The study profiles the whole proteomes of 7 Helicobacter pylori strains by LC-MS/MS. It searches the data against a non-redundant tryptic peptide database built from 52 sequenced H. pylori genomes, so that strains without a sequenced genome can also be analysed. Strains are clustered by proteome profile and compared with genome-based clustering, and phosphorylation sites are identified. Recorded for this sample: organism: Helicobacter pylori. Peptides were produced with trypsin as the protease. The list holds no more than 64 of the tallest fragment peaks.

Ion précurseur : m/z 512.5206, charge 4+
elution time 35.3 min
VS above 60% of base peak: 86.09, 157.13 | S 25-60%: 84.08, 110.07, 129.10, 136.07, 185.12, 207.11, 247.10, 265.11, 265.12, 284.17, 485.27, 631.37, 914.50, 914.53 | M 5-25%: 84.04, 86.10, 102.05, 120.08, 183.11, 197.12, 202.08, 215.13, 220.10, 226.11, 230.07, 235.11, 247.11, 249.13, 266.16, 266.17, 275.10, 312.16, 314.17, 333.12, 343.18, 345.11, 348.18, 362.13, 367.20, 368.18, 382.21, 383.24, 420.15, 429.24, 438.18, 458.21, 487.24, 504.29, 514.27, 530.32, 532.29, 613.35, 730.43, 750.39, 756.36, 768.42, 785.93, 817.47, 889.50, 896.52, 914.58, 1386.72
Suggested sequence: AIEYAIDNDKPSVTFVHK (near certain, 99%)
Modifications: none
Elemental formula: C93H143N23O29
Calculated monoisotopic mass: 2046.0422 Da
Mass error: +5.4 ppm
Explained intensity: 41%
Backbone bonds with an ion: 12 of 17
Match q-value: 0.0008
Source protein: Isocitrate dehydrogenase [NADP] (icd, P56063)
Position in protein: 222-239
Neutral mass: 2046.053 Da
Fragment assignments: 84.04 [immonium E-H2O], 84.08 [immonium K-NH3], 110.07 [immonium H], 120.08 [immonium F], 136.07 [immonium Y], 157.13 [a2], 185.12 [b2], 266.16 [y2-H2O], 284.17 [y2], 314.17 [b3], 345.11 [int(DND)], 383.24 [y3], 530.32 [y4], 613.35 [y5-H2O], 631.37 [y5], 730.43 [y6], 750.39 [y13(2+)], 785.93 [y14(2+)], 817.47 [y7], 896.52 [y8-H2O], 914.50 [y8], 1386.72 [y12]